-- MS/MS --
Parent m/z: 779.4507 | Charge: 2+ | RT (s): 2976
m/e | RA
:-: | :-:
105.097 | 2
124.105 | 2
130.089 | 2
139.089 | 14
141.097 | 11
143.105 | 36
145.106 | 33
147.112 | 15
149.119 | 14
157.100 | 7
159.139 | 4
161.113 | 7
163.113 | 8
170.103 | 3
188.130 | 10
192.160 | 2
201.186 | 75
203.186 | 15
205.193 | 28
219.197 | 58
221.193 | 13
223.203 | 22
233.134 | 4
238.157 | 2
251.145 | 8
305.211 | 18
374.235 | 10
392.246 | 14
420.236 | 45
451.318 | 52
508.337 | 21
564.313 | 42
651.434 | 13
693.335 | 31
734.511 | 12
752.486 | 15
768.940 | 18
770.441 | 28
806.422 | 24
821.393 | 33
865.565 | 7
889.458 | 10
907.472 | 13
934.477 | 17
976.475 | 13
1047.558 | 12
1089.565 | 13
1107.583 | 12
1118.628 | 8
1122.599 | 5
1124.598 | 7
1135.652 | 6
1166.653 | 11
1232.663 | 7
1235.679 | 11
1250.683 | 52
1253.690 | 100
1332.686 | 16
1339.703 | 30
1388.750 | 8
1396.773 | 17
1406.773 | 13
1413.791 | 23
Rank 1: [+304.2054]-SGDELTSLK[+304.2054] (confident, 99%)
Modified residues: an iTRAQ 8-plex tag on the N-terminus and an iTRAQ 8-plex tag on K9
Formula: C53[13C]14H116N16[15N]2O23
Share of listed intensity explained: 22%
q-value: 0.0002
Measured neutral mass: 1556.887 Da
Order not shown by the fragments: G2-E4, S7-L8
Fragment matches:
| m/z | ion |
|---|---|
| 305.211 | intact tag |
| 392.246 | b1 |
| 451.318 | y1 |
| 651.434 | y3 |
| 693.335 | b4 |
| 752.486 | y4 |
| 770.441 | prec-H2O++ |
| 806.422 | b5 |
| 865.565 | y5 |
| 889.458 | b6-H2O |
| 907.472 | b6 |
| 1089.565 | b8-H2O |
| 1107.583 | b8 |
| 1166.653 | y8 |
Likely co-fragmented peptide: [+304.2054]-DQGTDLLGK[+304.2054], charge 2, m/z 777.95; its peaks: y2 508.337, y4 734.511, b5 821.393, b6 934.477, b7 1047.558

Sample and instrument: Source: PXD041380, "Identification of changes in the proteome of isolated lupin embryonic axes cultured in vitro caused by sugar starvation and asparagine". Organisms in this study: Lupinus albus and Lupinus mutabilis. Sample conditions: material: embryonic axes; time: 96 h in vitro culture; medium: Heller medium. Cleavage enzyme: trypsin. The spectra were recorded on Q Exactive.